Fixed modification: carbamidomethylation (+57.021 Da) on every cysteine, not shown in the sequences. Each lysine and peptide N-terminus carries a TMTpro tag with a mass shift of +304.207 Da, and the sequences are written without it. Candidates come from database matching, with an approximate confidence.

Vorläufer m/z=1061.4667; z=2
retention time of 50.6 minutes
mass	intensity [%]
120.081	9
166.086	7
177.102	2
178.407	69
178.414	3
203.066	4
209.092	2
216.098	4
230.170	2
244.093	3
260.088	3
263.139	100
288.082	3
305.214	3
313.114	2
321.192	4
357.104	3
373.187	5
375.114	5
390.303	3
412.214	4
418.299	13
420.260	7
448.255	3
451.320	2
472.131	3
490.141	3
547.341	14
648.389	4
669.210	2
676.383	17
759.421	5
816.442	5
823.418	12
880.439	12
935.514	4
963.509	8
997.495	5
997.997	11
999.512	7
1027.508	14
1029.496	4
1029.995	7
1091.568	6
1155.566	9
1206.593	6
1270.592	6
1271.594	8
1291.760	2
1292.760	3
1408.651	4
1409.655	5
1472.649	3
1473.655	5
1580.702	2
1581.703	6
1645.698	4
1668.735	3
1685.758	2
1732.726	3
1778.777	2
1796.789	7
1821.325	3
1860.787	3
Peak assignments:
- 120.08: imm(F)
- 166.09: y1
- 203.07: internal DS
- 216.10: internal SQ
- 244.09: internal QD
- 260.09: internal SDG
- 263.14: y2
- 288.08: internal DGD
- 305.21: cleaved tag
- 373.19: y3-H2O
- 375.11: internal DSDG
- 390.30: a1
- 418.30: b1
- 547.34: b2
- 648.39: a3
- 676.38: b3
- 759.42: b4-CH4SO
- 816.44: b5-CH4SO
- 823.42: b4
- 880.44: b5
- 963.51: b6-CH4SO
- 999.51: a6
- 1027.51: b6
- 1091.57: b7-CH4SO
- 1155.57: b7
- 1206.59: b8-CH4SO
- 1270.59: b8
- 1271.59: b8 M+1
- 1408.65: b10-CH4SO
- 1409.66: b10-CH4SO M+1
- 1472.65: b10
- 1473.66: b10 M+1
- 1580.70: b12-CH4SO
First choice: LEEM(ox)GFQDSDGDSQPF
Est. probability: 0.99
Alternatives: none close
Elemental formula: C84[13C]7H133N19[15N]2O35S
Theoretical neutral mass: 2120.9169 Da
Matched intensity: 64%
Protein: Septin-8 (SEPTIN8, Q92599)
Location: 305-320
Cleavage: one end was not made by the enzyme

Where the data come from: Source species: Homo sapiens. Recorded for this sample: strain: HCT116; material: cell lysate; extract: soluble fraction after 48-58 °C heat gradient; multiplexed treatments: water control, O-acetyl-ADP-ribose, ADP-ribose, nicotinamide, NAD, AMP (1 mM each). Digested with trypsin. MS instrument: Orbitrap Fusion Lumos | fragmentation: HCD.